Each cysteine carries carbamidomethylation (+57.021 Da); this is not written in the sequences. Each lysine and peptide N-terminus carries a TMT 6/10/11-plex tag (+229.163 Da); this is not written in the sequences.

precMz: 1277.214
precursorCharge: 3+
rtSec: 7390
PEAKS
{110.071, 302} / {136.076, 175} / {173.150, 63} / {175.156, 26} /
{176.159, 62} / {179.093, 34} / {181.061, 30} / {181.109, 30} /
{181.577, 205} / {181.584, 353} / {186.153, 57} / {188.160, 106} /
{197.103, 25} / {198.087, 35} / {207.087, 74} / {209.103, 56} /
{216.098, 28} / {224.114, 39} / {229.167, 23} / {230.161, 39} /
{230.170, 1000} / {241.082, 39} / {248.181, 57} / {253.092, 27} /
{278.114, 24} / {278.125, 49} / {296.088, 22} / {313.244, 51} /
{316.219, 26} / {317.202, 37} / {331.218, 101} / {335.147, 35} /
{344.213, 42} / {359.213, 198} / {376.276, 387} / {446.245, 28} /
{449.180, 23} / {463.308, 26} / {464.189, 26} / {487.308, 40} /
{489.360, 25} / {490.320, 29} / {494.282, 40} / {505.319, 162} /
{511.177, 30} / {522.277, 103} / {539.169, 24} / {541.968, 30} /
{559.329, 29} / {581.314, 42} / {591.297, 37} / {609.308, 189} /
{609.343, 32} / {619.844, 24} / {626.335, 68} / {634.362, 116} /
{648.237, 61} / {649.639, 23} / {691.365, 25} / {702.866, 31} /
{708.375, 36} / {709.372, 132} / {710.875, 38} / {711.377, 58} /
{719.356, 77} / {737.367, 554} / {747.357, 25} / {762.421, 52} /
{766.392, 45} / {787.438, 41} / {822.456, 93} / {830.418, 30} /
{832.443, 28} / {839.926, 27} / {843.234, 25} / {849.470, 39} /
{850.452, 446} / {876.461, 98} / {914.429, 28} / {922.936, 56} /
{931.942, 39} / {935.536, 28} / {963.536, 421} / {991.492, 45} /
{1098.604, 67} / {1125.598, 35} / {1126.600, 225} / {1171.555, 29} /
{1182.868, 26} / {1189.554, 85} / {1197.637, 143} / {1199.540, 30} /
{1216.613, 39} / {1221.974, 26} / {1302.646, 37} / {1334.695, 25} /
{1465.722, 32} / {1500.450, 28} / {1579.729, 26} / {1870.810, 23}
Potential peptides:
1. EYSQILYAHS(+79.97)QESDINY(+79.97)IS(+79.97)ENNQEEK (0.55)
2. EYSQILYAHSQES(+79.97)DINY(+79.97)IS(+79.97)ENNQEEK (0.25)
3. EYSQILYAHS(+79.97)QES(+79.97)DINYIS(+79.97)ENNQEEK (0.10)
Protein match: Vacuolar protein sorting-associated protein 33, putative (PF3D7_0935200, Q8I2G8); Organism: Plasmodium falciparum; Measured neutral mass: 3828.620 Da
Fragment matches, taking the likeliest candidate: 230.170: tag ion | 737.367: b4 | 850.452: b5 | 963.536: b6 | 376.276: y1 | 110.071: imm. H | 1126.600: b7 | 359.213: b1 | 609.308: b3 | 136.076: imm. Y | 505.319: y2 | 1197.637: b8 | 709.372: a4 | 634.362: y3 | 522.277: b2 | 331.218: a1 | 876.461: y5 | 822.456: a5 | 719.356: b4-H2O | 1098.604: a7 | 209.103: internal AH | 762.421: y4 | 766.392: b11-H3PO4^2+ | 581.314: a3 | 487.308: y2-H2O | 494.282: a2 | 931.942: b14-H3PO4^2+ | 591.297: b3-H2O | 198.087: internal SQ-H2O | 181.109: internal AH-CO | 832.443: b5-H2O | 216.098: internal SQ | 935.536: a6 | 1334.695: b9 | 539.169: internal YAHS(+79.97)

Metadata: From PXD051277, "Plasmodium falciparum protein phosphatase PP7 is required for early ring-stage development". The biological material was derived from Plasmodium falciparum 3D7. The study examines the role of the calcium-dependent phosphatase PP7 in asexual blood-stage Plasmodium falciparum using a rapamycin-inducible DiCre gene disruption line. Schizonts from vehicle (DMSO) and rapamycin-treated PP7-HA:loxP parasites (five replicates each) were pooled into one TMT10plex set for phosphoproteomics, so each run mixes both conditions. The sample: strain: 3D7 DiCre PP7-HA:loxP; material: schizonts (saponin-lysed parasite pellet); medium: RPMI 1640 with Albumax II in human erythrocytes; extract: SMOAC phosphopeptide enrichment, basic reversed-phase fractionation; tmt channels: vehicle (DMSO) vs rapamycin-induced PP7 disruption, 5 each; fraction: fraction 4. Proteolysis was carried out with trypsin. Measured on Orbitrap Eclipse (HCD).